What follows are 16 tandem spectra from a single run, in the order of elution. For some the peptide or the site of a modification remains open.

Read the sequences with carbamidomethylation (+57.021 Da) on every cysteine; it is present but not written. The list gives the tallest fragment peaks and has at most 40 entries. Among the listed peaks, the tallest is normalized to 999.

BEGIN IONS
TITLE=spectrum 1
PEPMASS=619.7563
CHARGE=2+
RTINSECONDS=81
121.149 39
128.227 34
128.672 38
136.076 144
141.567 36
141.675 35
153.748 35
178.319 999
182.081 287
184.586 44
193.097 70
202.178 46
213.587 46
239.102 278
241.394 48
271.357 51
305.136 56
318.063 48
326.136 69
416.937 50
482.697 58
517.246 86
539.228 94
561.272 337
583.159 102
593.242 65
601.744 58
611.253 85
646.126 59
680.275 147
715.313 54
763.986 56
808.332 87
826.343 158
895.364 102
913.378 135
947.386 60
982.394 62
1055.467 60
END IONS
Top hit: GQHGSGSSQSSGY
How sure: highly likely
Mods: none
Molecular formula: C48H71N17O22
Precursor error: +1.7 ppm
Matched peaks: {"182.081": "y1 +Y", "239.102": "y2 +G", "326.136": "y3 +S", "611.253": "b7", "826.343": "b9 +SQ", "913.378": "b10 +S", "305.136": "b3-H2O", "593.242": "b7-H2O", "680.275": "b8-H2O", "808.332": "b9-H2O", "895.364": "b10-H2O", "982.394": "b11-H2O", "136.076": "immonium Y"}

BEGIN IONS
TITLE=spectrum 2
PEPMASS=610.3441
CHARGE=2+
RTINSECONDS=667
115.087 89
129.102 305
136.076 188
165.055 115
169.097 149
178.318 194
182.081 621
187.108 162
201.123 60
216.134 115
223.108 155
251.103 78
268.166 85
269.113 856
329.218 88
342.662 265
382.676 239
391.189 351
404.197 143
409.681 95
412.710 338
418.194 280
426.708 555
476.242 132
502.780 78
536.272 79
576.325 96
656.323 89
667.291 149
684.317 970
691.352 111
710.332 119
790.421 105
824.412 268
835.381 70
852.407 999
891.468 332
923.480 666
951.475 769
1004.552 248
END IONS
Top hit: SKLTVDKSRW
How sure: highly likely
Mods: none
Molecular formula: C54H90N16O16
Precursor error: +1.3 ppm
Matched peaks: {"576.325": "y4", "691.352": "y5 +D", "790.421": "y6 +V", "891.468": "y7 +T", "1004.552": "y8 +L", "502.780": "y8^2", "216.134": "b2 +SK", "329.218": "b3 +L"}

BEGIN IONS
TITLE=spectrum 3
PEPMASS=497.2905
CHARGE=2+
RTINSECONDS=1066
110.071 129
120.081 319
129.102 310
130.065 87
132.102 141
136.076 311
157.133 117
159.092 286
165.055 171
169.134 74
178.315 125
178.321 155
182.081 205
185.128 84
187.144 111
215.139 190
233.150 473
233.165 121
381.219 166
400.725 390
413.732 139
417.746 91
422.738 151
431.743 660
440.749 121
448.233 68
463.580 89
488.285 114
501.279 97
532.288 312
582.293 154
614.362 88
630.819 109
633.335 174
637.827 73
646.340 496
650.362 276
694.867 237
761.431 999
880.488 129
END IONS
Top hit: FLRDTKTL
How sure: almost certain
Mods: none
Molecular formula: C45H76N12O13
Precursor error: +1.0 ppm
Matched peaks: {"132.102": "y1 +L", "233.150": "y2 +T", "532.288": "b4", "633.335": "b5 +T", "761.431": "b6 +K", "381.219": "b6^2", "431.743": "b7^2 +T", "215.139": "y2-H2O", "422.738": "b7-H2O^2", "233.165": "a2", "488.285": "p-H2O^2", "501.279": "int(RDTK)", "120.081": "immonium F"}

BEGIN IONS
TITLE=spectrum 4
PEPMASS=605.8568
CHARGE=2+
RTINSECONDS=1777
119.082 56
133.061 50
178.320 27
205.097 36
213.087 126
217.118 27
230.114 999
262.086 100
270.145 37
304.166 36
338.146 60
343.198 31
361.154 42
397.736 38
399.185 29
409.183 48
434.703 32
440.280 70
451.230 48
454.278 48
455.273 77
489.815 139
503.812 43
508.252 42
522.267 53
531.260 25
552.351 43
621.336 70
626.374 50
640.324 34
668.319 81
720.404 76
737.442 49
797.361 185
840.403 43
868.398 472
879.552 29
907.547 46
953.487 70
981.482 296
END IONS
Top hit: VRQAPGKGLVW
How sure: highly likely
Mods: none
Molecular formula: C56H91N17O13
Precursor error: +0.7 ppm
Matched peaks: {"205.097": "y1 +W", "304.166": "y2 +V", "455.273": "b4", "737.442": "b7 +PGK", "397.736": "b8^2 +G", "907.547": "b9 +L", "454.278": "b9^2", "503.812": "b10^2 +V", "879.552": "a9"}

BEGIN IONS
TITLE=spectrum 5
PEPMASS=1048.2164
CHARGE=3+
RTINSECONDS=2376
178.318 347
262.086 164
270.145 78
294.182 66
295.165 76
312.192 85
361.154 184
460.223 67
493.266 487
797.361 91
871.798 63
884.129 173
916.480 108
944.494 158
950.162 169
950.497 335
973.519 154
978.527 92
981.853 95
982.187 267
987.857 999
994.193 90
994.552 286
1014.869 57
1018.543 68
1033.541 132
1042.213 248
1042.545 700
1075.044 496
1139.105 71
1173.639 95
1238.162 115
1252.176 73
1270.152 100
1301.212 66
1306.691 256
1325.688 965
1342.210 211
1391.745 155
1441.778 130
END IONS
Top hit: TCVVAHEALPNRVTERTVDKSTGKPTLY
How sure: highly likely
Mods: only the fixed ones
Molecular formula: C135H224N40O44S
Precursor error: +1.0 ppm
Matched peaks: {"295.165": "y2 +LY", "493.266": "y4 +PT", "994.552": "y9", "1173.639": "y21^2", "1238.162": "y22^2 +E", "1306.691": "y23^2 +H", "1342.210": "y24^2 +A", "1391.745": "y25^2 +V", "262.086": "b2 +TC", "361.154": "b3 +V", "460.223": "b4 +V", "797.361": "b7 +AHE", "1075.044": "b19^2", "1325.688": "b24^2", "1042.213": "p-H2O^3", "1042.545": "p-NH3^3", "294.182": "int(PTL-H2O)", "312.192": "int(PTL)"}

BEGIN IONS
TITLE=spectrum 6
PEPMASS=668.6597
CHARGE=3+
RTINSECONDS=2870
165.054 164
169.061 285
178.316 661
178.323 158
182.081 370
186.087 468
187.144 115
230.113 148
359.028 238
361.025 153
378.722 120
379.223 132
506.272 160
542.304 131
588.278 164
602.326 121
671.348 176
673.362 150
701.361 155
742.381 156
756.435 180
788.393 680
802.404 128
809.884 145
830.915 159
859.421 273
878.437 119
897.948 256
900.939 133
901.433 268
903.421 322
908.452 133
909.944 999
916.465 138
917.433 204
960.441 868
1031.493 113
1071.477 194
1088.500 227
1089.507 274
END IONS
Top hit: GQTVRITCQGDSLRSYY
How sure: almost certain
Mods: only the fixed ones
Molecular formula: C84H134N26O29S
Precursor error: +2.1 ppm
Matched peaks: {"182.081": "y1 +Y", "588.278": "y4 +RSY", "701.361": "y5 +L", "788.393": "y6 +S", "903.421": "y7 +D", "960.441": "y8 +G", "1088.500": "y9 +Q", "809.884": "y13^2", "859.421": "y14^2 +V", "909.944": "y15^2 +T", "186.087": "b2 +GQ", "542.304": "b5 +TVR", "756.435": "b7 +IT", "378.722": "b7^2", "916.465": "b8 +C", "1071.477": "y9-NH3", "900.939": "y15-H2O^2", "901.433": "y15-NH3^2", "169.061": "b2-NH3", "230.113": "int(QT)", "1089.507": "y9 13C"}

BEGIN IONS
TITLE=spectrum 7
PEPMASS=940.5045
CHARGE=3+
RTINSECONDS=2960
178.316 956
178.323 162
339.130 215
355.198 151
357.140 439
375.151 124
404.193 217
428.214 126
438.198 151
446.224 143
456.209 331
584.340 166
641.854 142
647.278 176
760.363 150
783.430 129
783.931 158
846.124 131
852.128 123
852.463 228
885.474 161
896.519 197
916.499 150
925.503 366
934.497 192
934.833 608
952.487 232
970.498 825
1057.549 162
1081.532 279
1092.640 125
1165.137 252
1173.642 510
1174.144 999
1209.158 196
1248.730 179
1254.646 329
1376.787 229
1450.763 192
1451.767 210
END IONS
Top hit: EGSTVPEKKTPKSPVGVQPILNEHTF
How sure: highly likely
Mods: none
Molecular formula: C126H203N33O40
Precursor error: +1.8 ppm
Matched peaks: {"404.193": "y3 +HTF", "647.278": "y5 +NE", "760.363": "y6 +L", "970.498": "y8 +PI", "1254.646": "y11 +GVQ", "1450.763": "y13 +PV", "1173.642": "y21^2", "375.151": "b4", "1057.549": "b10", "641.854": "b12^2 +PK", "783.430": "b15^2 +SPV", "925.503": "b18^2 +GVQ", "952.487": "y8-H2O", "1081.532": "y9-NH3", "1165.137": "y21-NH3^2", "357.140": "b4-H2O", "456.209": "b5-H2O", "852.463": "b17-H2O^2", "916.499": "b18-H2O^2", "934.497": "p-H2O^3", "934.833": "p-NH3^3", "355.198": "int(PEK)", "584.340": "int(PEKKT)", "783.931": "b15^2 13C", "1174.144": "y21^2 13C", "1451.767": "y13 13C"}

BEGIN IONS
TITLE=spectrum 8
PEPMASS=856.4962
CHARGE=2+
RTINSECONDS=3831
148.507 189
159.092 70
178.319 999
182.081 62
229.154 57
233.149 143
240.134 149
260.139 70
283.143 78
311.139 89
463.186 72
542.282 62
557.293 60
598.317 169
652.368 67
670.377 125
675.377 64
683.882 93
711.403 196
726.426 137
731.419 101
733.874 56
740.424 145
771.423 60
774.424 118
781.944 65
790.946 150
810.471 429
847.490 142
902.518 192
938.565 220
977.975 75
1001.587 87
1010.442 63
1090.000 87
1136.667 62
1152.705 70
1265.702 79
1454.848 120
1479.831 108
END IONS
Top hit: KESGPVLVKPTETLTL
How sure: almost certain
Mods: none
Molecular formula: C77H134N18O25
Precursor error: +0.6 ppm
Matched peaks: {"233.149": "y2 +TL", "774.424": "y7", "902.518": "y8 +K", "1001.587": "y9 +V", "1454.848": "y14", "598.317": "b6", "711.403": "b7 +L", "810.471": "b8 +V", "938.565": "b9 +K", "1136.667": "b11 +PT", "1265.702": "b12 +E", "683.882": "b13^2 +T", "1479.831": "b14 +L", "740.424": "b14^2", "790.946": "b15^2 +T", "240.134": "b2-H2O", "731.419": "b14-H2O^2", "781.944": "b15-H2O^2", "847.490": "p-H2O^2", "542.282": "int(PTETL)"}

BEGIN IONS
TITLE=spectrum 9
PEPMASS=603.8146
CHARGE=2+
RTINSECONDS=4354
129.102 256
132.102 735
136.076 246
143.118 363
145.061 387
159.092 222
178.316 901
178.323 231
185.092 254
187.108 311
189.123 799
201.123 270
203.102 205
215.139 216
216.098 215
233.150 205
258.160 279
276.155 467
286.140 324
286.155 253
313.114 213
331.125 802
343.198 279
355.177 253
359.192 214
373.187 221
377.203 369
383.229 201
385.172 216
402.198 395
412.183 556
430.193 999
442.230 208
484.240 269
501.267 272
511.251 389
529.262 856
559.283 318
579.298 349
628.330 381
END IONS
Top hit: SGADVVVTTTSGL
How sure: almost certain
Mods: none
Molecular formula: C50H87N13O21
Precursor error: +0.6 ppm
Matched peaks: {"132.102": "y1 +L", "189.123": "y2 +G", "276.155": "y3 +S", "377.203": "y4 +T", "579.298": "y6 +TT", "145.061": "b2 +SG", "216.098": "b3 +A", "331.125": "b4 +D", "430.193": "b5 +V", "529.262": "b6 +V", "628.330": "b7 +V", "359.192": "y4-H2O", "313.114": "b4-H2O", "412.183": "b5-H2O", "511.251": "b6-H2O", "402.198": "a5", "501.267": "a6", "185.092": "int(TT-H2O)", "201.123": "int(VT)", "203.102": "int(TT)", "286.140": "int(ADV)"}

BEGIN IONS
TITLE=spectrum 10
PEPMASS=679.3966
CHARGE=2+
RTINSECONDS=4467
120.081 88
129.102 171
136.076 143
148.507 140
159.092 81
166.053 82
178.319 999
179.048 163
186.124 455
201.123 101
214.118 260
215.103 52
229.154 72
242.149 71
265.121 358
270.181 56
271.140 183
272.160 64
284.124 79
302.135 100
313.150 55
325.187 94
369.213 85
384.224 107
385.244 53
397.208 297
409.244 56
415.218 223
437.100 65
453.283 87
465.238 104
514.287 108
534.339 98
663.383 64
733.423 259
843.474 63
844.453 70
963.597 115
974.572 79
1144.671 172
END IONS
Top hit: NVGLIQPGAVKVY
How sure: highly likely
Mods: none
Molecular formula: C63H104N16O17
Precursor error: +1.6 ppm
Matched peaks: {"409.244": "y3 +KVY", "733.423": "y7", "974.572": "y9 +IQ", "1144.671": "y11 +GL", "214.118": "b2 +NV", "271.140": "b3 +G", "384.224": "b4 +L", "844.453": "y8-NH3", "186.124": "a2", "270.181": "int(VGL)", "325.187": "int(PGAV)", "453.283": "int(PGAVK)", "136.076": "immonium Y"}

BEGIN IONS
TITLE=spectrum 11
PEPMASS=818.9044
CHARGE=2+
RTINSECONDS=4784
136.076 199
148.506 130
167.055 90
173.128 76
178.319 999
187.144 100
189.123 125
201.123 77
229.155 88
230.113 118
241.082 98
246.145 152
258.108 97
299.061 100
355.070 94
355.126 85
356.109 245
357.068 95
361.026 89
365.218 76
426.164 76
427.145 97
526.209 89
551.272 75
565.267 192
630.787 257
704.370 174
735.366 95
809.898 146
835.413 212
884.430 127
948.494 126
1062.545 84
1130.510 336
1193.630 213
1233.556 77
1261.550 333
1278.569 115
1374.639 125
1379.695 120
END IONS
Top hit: QEDAPVIHQEMIGGL
How sure: highly likely
Mods: none
Molecular formula: C70H113N19O24S
Precursor error: +1.0 ppm
Matched peaks: {"189.123": "y2 +GL", "246.145": "y3 +G", "884.430": "y8", "1193.630": "y11 +PVI", "1379.695": "y13 +DA", "258.108": "b2 +QE", "1278.569": "b11", "241.082": "b2-NH3", "355.126": "b3-H2O", "356.109": "b3-NH3", "426.164": "b4-H2O", "427.145": "b4-NH3", "735.366": "b7-H2O", "1130.510": "b10-NH3", "565.267": "b10-H2O^2", "1261.550": "b11-NH3", "630.787": "b11-H2O^2", "1374.639": "b12-NH3", "230.113": "a2", "809.898": "p-H2O^2", "526.209": "int(HQEM)", "704.370": "int(PVIHQE)"}

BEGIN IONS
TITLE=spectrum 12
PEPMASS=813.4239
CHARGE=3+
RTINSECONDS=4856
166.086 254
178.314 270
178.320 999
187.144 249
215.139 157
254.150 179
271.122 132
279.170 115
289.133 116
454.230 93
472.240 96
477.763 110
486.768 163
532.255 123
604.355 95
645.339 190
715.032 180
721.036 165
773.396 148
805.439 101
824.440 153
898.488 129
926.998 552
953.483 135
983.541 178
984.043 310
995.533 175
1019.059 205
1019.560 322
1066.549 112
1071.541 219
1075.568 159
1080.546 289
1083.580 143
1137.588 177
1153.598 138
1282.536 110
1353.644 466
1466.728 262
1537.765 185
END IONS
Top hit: CKGSVIQKALGGEDVRVTCTLF
How sure: highly likely
Mods: only the fixed ones
Molecular formula: C104H176N30O33S2
Precursor error: +1.7 ppm
Matched peaks: {"166.086": "y1 +F", "279.170": "y2 +L", "995.533": "y8", "1353.644": "y12", "1466.728": "y13 +L", "1537.765": "y14 +A", "1075.568": "y20^2", "289.133": "b2 +CK", "532.255": "b5 +GSV", "645.339": "b6 +I", "773.396": "b7 +Q", "486.768": "b9^2 +KA", "1080.546": "b20^2", "271.122": "b2-H2O", "477.763": "b9-H2O^2", "1071.541": "b20-H2O^2", "187.144": "int(TL-CO)", "215.139": "int(TL)"}

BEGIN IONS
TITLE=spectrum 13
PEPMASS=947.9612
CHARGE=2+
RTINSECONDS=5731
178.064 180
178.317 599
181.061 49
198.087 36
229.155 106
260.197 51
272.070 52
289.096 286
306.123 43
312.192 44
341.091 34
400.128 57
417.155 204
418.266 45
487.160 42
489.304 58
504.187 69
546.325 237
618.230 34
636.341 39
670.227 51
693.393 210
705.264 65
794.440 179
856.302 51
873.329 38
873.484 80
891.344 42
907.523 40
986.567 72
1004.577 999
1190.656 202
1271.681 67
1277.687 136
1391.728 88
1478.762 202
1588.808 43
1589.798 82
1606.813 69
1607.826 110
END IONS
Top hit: CQQWSSNPLTFGAGTKL
How sure: about even
Also possible: CQQSWSNPLTFGAGTKL (about even)
These differ by one swap of neighbours.
Matched peaks under the best match: {"260.197": "y2 +KL", "418.266": "y4 +GT", "489.304": "y5 +A", "546.325": "y6 +G", "693.393": "y7 +F", "794.440": "y8 +T", "907.523": "y9 +L", "1004.577": "y10 +P", "1478.762": "y14", "1606.813": "y15 +Q", "289.096": "b2 +CQ", "417.155": "b3 +Q", "891.344": "b7", "986.567": "y10-H2O", "1588.808": "y15-H2O", "1589.798": "y15-NH3", "272.070": "b2-NH3", "400.128": "b3-NH3", "873.329": "b7-H2O", "312.192": "int(PLT)", "1607.826": "y15 13C"}

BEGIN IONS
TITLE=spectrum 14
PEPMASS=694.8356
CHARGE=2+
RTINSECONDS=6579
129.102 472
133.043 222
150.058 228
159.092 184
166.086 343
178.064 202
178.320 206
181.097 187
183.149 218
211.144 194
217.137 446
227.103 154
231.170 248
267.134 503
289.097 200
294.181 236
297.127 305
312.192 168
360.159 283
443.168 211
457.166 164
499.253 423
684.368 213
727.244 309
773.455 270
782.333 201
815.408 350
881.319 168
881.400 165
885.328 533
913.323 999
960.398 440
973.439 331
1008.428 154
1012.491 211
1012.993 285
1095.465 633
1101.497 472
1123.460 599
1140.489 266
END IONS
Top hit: LMDLNEEDPTVL
How sure: highly likely
Mods: none
Molecular formula: C59H97N13O23S
Precursor error: +1.8 ppm
Matched peaks: {"231.170": "y2 +VL", "360.159": "b3 +LMD", "960.398": "b8", "1012.491": "y9-NH3", "1140.489": "b10-H2O", "217.137": "a2"}

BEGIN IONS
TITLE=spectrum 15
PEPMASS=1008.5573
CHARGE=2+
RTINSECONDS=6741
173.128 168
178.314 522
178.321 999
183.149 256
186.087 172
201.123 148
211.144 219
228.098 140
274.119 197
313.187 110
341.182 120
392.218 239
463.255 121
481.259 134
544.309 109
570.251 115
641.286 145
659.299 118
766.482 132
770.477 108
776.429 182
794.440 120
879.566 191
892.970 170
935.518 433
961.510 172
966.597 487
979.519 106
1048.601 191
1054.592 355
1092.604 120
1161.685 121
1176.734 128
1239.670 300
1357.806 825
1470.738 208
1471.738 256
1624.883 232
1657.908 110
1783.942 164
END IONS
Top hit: ASSINDAPVLISQKLSPIY
How sure: highly likely
Mods: none
Molecular formula: C91H150N22O29
Precursor error: +3.0 ppm
Matched peaks: {"392.218": "y3 +PIY", "935.518": "y8", "1048.601": "y9 +I", "1161.685": "y10 +L", "1357.806": "y12 +PV", "1657.908": "y15 +NDA", "659.299": "b7", "1624.883": "b16", "228.098": "b3-H2O", "341.182": "b4-H2O", "570.251": "b6-H2O", "641.286": "b7-H2O"}

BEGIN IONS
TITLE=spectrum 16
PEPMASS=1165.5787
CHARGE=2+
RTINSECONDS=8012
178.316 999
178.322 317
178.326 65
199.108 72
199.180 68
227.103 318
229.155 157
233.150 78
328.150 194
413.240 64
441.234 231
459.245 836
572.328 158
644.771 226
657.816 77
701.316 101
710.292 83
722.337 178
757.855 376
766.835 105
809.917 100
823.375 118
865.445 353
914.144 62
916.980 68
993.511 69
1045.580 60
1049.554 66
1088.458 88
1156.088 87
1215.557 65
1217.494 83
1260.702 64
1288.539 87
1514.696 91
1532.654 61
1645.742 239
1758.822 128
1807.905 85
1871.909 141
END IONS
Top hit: ILPDQDKM(ox)EEVEAMLLPETL
How sure: highly likely
Mods: oxidation on M8
Molecular formula: C101H168N22O36S2
Precursor error: -0.2 ppm
Matched peaks: {"233.150": "y2 +TL", "459.245": "y4 +PE", "572.328": "y5 +L", "1215.557": "b10", "657.816": "b11^2 +V", "722.337": "b12^2 +E", "1514.696": "b13 +A", "757.855": "b13^2", "1645.742": "b14 +M", "823.375": "b14^2", "1758.822": "b15 +L", "1871.909": "b16 +L", "441.234": "y4-H2O", "1807.905": "b16-CH4SO", "199.180": "a2", "199.108": "int(PE-CO)", "227.103": "int(PE)", "328.150": "int(PET)"}

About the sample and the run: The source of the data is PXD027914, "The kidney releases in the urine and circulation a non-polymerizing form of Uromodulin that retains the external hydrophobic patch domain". Sample source (organism): Homo sapiens. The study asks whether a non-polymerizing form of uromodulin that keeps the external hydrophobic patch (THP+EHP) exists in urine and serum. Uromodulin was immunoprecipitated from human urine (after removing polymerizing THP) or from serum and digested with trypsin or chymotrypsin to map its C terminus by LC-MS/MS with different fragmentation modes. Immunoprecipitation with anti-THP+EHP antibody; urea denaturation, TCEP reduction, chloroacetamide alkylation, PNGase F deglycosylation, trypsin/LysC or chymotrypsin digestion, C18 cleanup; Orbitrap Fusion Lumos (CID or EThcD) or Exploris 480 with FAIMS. Experimental condition: method: Orbitrap Fusion Lumos, chymotrypsin digest, EThcD. Proteins were subjected to digestion with chymotrypsin. Dissociation method: HCD.